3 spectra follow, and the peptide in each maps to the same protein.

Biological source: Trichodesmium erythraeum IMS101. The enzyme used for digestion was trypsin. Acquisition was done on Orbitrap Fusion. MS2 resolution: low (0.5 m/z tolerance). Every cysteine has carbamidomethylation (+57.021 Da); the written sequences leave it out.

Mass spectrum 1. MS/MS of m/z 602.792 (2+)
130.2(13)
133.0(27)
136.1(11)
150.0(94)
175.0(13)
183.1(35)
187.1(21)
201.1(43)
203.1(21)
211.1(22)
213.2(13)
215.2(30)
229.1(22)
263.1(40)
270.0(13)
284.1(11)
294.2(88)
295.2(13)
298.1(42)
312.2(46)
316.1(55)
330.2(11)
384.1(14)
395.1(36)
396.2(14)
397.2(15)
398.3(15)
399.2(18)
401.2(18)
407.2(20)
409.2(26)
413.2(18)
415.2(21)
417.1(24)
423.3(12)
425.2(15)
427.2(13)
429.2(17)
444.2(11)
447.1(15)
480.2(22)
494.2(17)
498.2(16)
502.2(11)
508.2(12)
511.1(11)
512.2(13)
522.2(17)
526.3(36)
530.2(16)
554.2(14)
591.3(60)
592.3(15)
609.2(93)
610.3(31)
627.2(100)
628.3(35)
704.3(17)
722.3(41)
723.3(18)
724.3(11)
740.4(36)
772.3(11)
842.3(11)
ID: EADPLTISDIM
Probability: 99%
Competing matches: none close
Ions assigned: y1 (150.0), y2 (263.1), b2 (201.1), b3 (316.1), b4 (413.2), b5 (526.3), b6 (627.2), b7 (740.4), b2-H2O (183.1), b3-H2O (298.1), b4-H2O (395.1), b5-H2O (508.2), b6-H2O (609.2), b4-H2O M+1 (396.2), b6-H2O M+1 (610.3), b6 M+1 (628.3)

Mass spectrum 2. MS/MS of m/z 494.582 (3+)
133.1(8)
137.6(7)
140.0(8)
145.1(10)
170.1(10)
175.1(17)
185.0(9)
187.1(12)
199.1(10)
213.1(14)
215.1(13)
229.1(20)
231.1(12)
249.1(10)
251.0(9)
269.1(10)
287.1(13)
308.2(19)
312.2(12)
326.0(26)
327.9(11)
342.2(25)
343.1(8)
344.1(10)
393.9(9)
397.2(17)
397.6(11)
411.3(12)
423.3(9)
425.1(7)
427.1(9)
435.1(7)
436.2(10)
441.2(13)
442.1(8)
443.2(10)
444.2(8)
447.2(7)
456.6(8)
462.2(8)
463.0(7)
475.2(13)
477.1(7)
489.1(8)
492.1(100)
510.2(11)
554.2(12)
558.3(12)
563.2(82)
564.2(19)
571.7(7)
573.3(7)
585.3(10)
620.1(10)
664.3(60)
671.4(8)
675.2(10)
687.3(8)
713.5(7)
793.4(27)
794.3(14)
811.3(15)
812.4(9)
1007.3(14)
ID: ETLLDVFTAGMER
Probability: 99%
Competing matches: none close
Ions assigned: y1 (175.1), y3 (435.1), y4 (492.1), y5 (563.2), y6 (664.3), y7 (811.3), b2 (231.1), b3 (344.1), b6 (671.4), y2-NH3 (287.1), y7-H2O (793.4), b2-H2O (213.1), b5-H2O (554.2), y5 M+1 (564.2), y7-H2O M+1 (794.3), y7 M+1 (812.4)

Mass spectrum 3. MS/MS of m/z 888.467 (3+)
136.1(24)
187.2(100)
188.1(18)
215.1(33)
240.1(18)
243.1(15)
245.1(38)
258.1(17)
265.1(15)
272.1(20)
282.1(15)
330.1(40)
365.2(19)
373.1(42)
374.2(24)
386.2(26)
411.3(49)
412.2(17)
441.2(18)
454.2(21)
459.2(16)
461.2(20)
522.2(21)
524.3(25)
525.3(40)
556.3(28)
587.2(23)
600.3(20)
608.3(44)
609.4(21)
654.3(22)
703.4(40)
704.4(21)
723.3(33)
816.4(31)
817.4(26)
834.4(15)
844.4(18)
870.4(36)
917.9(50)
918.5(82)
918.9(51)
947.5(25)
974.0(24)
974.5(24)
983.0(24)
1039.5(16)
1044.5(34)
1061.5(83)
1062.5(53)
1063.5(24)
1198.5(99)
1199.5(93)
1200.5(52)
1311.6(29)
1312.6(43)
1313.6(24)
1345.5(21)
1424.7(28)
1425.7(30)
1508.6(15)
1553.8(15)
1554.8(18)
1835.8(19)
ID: TLDEQIEPALELLHNMIFAVNPR
Probability: 99%
Competing matches: none close
Ions assigned: y2 (272.1), y3 (386.2), y4(2+) (243.1), y5 (556.3), y6 (703.4), y7 (816.4), y8 (947.5), y9 (1061.5), y10 (1198.5), y10(2+) (600.3), y11 (1311.6), y12 (1424.7), y13 (1553.8), y14(2+) (834.4), y16(2+) (918.5), y17(2+) (983.0), y18(2+) (1039.5), b2 (215.1), b3 (330.1), b4 (459.2), b5 (587.2), y9-NH3 (1044.5), b4-H2O (441.2), a2 (187.2), y17-NH3(2+) or y17-H2O(2+) (974.0), y6 M+1 (704.4), y9 M+1 (1062.5), y10 M+1 (1199.5), y12 M+1 (1425.7)

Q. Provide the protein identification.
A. Peptidase M16C associated (Tery_1179, Q116N7).

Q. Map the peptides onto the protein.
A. TLDEQIEPALELLHNMIFAVNPR (641-663), ETLLDVFTAGMER (945-957), EADPLTISDIM (977-987).

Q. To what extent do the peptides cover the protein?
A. Residues covered: 47; residues in the protein: 987; coverage: 5%.